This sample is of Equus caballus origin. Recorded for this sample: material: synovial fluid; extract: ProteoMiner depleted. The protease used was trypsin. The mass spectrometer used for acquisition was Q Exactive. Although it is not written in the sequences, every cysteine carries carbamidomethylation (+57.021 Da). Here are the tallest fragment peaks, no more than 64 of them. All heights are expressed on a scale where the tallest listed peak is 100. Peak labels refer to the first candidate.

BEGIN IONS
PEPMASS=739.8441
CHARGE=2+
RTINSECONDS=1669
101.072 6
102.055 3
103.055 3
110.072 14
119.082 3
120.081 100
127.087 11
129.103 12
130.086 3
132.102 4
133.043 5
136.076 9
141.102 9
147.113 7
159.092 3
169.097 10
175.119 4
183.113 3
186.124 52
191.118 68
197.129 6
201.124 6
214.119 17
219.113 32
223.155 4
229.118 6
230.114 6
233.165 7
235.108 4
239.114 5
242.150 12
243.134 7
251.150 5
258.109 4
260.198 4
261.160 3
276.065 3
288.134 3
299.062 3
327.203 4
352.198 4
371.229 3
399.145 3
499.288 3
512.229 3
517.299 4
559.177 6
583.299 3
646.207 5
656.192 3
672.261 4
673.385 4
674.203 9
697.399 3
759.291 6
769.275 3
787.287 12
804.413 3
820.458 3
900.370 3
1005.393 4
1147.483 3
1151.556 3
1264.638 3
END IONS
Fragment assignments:
101.072,Imm-Q
110.072,Imm-H
120.081,Imm-F
132.102,y1
133.043,Imm-C(cam)
191.118,a2
201.124,internal LD-28
219.113,b2
223.155,internal HI-28
229.118,internal LD
230.114,internal TQ
233.165,internal FL-28
239.114,internal TH
242.150,y2-18
243.134,y2-17
251.150,internal HI
261.160,internal FL
276.065,internal DC
352.198,internal THI
399.145,internal CTH
512.229,internal CTHI
559.177,internal CCTH
1005.393,b8
1147.483,y9
Interpretation: AFLDCCTHITQL (0.45)